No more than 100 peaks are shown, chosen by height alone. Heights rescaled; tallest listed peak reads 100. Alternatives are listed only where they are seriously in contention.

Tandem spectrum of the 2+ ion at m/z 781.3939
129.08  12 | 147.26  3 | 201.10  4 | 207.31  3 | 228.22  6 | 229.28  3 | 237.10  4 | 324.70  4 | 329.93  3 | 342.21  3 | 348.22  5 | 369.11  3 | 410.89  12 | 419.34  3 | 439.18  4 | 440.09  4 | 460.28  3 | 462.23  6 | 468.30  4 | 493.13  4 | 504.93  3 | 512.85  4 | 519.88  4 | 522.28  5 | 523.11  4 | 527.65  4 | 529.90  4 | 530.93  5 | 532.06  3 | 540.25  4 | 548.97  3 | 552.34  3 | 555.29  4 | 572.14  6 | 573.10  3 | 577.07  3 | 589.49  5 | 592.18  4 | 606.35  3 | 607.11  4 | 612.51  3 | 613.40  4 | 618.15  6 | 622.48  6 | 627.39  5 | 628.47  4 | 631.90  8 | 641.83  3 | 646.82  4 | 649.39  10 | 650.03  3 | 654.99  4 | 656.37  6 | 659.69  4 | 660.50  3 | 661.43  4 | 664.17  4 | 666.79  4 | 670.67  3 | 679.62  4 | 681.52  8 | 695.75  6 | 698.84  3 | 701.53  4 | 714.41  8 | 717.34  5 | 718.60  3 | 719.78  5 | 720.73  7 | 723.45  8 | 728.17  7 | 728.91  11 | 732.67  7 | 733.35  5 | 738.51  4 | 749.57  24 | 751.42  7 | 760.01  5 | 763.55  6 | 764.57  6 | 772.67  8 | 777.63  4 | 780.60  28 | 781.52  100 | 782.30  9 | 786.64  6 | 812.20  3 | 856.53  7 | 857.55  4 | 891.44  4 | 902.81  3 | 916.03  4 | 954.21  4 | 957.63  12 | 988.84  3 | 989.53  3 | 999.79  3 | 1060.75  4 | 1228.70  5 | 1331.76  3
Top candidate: SIM(ox)AWTHSGSTVLR (highly likely)
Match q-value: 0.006
Species: Methylorubrum extorquens
Residues the ladder does not order: S1-I2, H7-R14
Identified fragments:
m/z 856.53: y8
m/z 957.63: y9
m/z 681.52: y12^2
m/z 201.10: b2
m/z 348.22: b3
m/z 419.34: b4
m/z 772.67: parent-H2O^2
m/z 857.55: y8 isotope

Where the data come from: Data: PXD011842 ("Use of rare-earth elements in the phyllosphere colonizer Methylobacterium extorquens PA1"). The sample analysed here came from Methylorubrum extorquens PA1. The sample: strain: PA1; material: bacterial cells. The digest was prepared with trypsin. The instrument in this experiment was Orbitrap Fusion; ions were fragmented by HCD. MS2 resolution: low (0.5 m/z tolerance).